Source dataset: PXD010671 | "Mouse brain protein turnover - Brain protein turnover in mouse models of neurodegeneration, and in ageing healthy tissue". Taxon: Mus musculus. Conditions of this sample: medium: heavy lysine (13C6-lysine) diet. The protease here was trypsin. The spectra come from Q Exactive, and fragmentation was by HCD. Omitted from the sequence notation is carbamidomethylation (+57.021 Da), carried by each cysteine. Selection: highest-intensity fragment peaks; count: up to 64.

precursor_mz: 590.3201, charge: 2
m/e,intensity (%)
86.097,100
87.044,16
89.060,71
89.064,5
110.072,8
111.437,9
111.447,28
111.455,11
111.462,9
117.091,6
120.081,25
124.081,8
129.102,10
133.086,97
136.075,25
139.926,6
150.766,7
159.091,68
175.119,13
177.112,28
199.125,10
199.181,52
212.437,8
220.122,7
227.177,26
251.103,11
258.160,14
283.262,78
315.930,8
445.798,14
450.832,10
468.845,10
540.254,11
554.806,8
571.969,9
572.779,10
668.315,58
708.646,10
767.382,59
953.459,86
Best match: ILWVQAMYR
How sure: secure
Mods: none
Elemental formula: C56H86N14O12S
Calculated mass: 1178.6270 Da
Precursor error: -1.2 ppm
Fragment assignments:
- 86.097: L/I immonium
- 136.075: Y immonium
- 159.091: W immonium
- 175.119: y1
- 199.181: a2
- 227.177: b2
- 540.254: y4
- 668.315: y5
- 767.382: y6
- 953.459: y7